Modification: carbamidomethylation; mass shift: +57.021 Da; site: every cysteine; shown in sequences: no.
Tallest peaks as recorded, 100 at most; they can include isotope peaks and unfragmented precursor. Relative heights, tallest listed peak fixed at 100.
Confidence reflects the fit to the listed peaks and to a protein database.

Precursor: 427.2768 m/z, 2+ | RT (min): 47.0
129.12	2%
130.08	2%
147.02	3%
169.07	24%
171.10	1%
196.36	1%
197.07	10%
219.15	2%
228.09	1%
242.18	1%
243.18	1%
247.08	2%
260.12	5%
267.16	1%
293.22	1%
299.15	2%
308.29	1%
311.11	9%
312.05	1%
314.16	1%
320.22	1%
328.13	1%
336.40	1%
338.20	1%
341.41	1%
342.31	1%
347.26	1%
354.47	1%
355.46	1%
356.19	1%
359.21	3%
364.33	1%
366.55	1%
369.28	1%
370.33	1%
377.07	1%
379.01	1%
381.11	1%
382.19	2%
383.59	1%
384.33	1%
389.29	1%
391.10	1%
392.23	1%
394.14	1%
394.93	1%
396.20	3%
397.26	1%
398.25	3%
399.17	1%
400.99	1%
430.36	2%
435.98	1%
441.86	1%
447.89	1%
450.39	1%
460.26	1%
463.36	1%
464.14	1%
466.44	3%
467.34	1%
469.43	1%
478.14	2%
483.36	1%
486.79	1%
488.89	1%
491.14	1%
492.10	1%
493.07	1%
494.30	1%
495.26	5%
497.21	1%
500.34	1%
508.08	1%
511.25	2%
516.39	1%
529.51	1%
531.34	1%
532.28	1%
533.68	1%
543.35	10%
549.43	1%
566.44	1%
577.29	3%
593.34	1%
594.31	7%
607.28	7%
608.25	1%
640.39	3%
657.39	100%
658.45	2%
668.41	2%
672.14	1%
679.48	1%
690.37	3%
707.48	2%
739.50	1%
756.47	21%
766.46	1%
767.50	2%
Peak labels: 657.39: y(6); 169.07: a(2); 756.47: y(7); 197.07: b(2); 543.35: y(5); 311.11: b(3); 594.31: b(6); 495.26: b(5); 260.12: y(2); 577.29: b(6)-NH3; 359.21: y(3); 640.39: y(6)-NH3; 690.37: b(7)-NH3; 396.20: a(4); 147.02: y(1); 707.48: b(7); 129.12: y(1)-H2O; 658.45: y(6) iso1; 478.14: b(5)-NH3
Proposed peptides:
- PVNLAVLK	high
Modifications: none
Calculated mass: 852.5433 Da
Explained intensity: 73%
Backbone bonds with an ion: 6 of 7
Cleavage: one end was not made by the enzyme

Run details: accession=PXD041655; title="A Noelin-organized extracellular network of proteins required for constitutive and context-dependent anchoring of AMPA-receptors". Organisms in this study: Mus musculus and Rattus norvegicus. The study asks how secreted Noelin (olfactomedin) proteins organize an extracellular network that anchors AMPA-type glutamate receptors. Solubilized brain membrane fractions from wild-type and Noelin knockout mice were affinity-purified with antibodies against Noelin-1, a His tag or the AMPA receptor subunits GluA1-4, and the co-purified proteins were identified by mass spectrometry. Sample details: method: Orbitrap Elite, nanoLC-MS/MS, CID top-10, positive; genotype: wild type; treatment: affinity purification with anti-His-tag antibody. The protease here was trypsin. The spectra were recorded with CID fragmentation. Fragment tolerance: 0.5 m/z.